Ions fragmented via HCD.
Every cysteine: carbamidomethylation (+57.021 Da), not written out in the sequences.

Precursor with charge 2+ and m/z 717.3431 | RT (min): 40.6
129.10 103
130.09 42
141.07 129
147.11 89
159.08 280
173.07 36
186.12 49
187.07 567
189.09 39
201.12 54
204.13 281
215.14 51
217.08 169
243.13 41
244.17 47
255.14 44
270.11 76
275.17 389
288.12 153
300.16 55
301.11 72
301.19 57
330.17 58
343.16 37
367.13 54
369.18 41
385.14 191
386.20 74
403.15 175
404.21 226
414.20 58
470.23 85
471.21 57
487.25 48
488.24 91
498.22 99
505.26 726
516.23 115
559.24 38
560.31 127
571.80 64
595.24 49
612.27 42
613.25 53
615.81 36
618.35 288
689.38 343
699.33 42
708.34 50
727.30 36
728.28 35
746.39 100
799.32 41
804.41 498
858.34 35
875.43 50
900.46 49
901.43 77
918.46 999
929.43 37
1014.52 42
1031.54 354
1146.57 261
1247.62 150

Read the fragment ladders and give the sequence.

Precursor record: m/z 717.3431 | charge 2+ | neutral mass 1432.672 Da.

y ions: C-terminus first, starting mass water plus a proton (19.018):
y1 147.11: +128.09 = K
y2 204.13: +57.02 = G
y3 275.17: +71.04 = A
y4 404.21: +129.04 = E
y5 505.26: +101.05 = T
y6 618.35: +113.09 = L/I
y7 689.38: +71.03 = A
y8 804.41: +115.03 = D
y9 918.46: +114.05 = N
y10 1031.54: +113.08 = L/I
y11 1146.57: +115.03 = D
y12 1247.62: +101.05 = T
How far from the last y ion to MH+? 186.06 = a gap (could be A + D, or E + G, in either order)

b ions: N-terminus first, starting mass one proton (1.007):
b(n) 187.07: +186.06 = a gap (could be W, or A + D, or E + G, in either order)
b(n) 288.12: +101.05 = T
b(n) 403.15: +115.03 = D
b(n) 516.23: +113.08 = L/I
b(n) 929.43: +413.20 = a stretch that the mass alone does not identify

So far the sequence reads {186.06}TDLNDALTEAGK, with masses in place of the unread parts. I and L are not distinguished.

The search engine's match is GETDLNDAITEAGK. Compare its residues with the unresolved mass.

186.06 = GE (calculated 186.064)
The whole peptide comes to 1432.668 Da, against 1432.672 measured.

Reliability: almost certain
Peak labels: 129.10 y1-H2O+, 130.09 y1-NH3+, 147.11 y1+, 159.08 a2+, 186.12 y2-H2O+, 187.07 b2+, 189.09 internal TD-CO, 204.13 y2+, 215.14 internal IT, 217.08 internal TD, 270.11 b3-H2O+, 275.17 y3+, 288.12 b3+, 300.16 internal DAI, 301.11 internal NDA, 330.17 internal TDL, 343.16 internal DLN, 385.14 b4-H2O+, 386.20 y4-H2O+, 403.15 b4+, 404.21 y4+, 414.20 internal LNDA, 487.25 y5-H2O+, 488.24 y5-NH3+, 498.22 b5-H2O+, 505.26 y5+, 516.23 b5+, 612.27 b6-H2O+, 618.35 y6+, 689.38 y7+, 708.34 precursor-H2O++, 727.30 b7-H2O+, 728.28 b7-NH3+, 799.32 b8-NH3+, 804.41 y8+, 901.43 y9-NH3+, 918.46 y9+, 929.43 b9+, 1014.52 y10-NH3+, 1031.54 y10+, 1146.57 y11+, 1247.62 y12+